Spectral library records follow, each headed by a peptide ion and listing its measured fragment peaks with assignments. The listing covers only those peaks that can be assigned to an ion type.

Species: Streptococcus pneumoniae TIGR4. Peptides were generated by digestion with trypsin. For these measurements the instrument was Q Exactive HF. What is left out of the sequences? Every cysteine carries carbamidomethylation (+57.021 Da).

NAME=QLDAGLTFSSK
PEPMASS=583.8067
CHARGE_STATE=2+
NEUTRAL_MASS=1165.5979
n;Peak m/z;I;assignment
1;86.097;0.79;imm L/I
2;147.113;1.00;y1
3;214.153;0.45;a2
4;225.124;0.36;b2-NH3
5;234.144;0.23;y2
6;321.174;0.43;y3
7;340.153;0.34;b3-NH3
8;468.233;0.36;y4
9;569.285;0.28;y5
10;739.388;0.20;y7
11;925.447;0.21;y9
Match confidence: 0.99